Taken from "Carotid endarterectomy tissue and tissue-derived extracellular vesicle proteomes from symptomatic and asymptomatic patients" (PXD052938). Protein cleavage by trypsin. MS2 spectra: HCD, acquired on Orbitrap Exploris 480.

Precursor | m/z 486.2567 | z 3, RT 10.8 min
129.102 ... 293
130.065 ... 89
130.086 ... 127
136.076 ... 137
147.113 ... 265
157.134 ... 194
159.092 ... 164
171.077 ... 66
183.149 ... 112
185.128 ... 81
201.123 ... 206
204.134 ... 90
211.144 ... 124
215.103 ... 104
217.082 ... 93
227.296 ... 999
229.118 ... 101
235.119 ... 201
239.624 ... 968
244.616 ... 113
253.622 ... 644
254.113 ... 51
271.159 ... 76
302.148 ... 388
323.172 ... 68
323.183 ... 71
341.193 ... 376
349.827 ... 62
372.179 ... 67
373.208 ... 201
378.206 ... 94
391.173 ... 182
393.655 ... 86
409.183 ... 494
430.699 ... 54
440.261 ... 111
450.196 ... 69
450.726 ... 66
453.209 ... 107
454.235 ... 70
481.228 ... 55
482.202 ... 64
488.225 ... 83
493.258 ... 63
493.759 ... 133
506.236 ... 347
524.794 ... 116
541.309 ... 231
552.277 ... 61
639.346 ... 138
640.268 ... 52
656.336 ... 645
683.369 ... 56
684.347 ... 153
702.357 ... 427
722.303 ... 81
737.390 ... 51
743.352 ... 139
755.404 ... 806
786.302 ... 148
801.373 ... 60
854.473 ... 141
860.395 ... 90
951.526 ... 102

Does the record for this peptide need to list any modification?
No, nothing to report.

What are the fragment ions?
y1 at 147.113, y2 at 204.134, y3 at 341.193, y4 at 440.261, y5 at 541.309, y5 2+ at 271.159, y6 at 656.336, y7 at 755.404, y7 2+ at 378.206, y8 at 854.473, y9 at 951.526, y10 2+ at 524.794, b2 at 235.119, b4 at 409.183, b5 at 506.236, b5 2+ at 253.622, b6 2+ at 302.148, b7 at 702.357, y1-H2O at 129.102, y1-NH3 at 130.086, y3-H2O at 323.183, y7-H2O at 737.390, b4-H2O at 391.173, b5-H2O at 488.225, b5-H2O 2+ at 244.616, b7-H2O at 684.347, TV internal at 201.123, VD internal at 215.103, DT internal at 217.082, DTVH internal at 453.209

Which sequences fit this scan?
HPSSPPVVDTVHGK (prob. 0.99)

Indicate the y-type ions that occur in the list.
y1, y2, y3, y4, y5, y6, y7, y8, y9 and y10.

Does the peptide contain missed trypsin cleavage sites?
Missed sites: 0.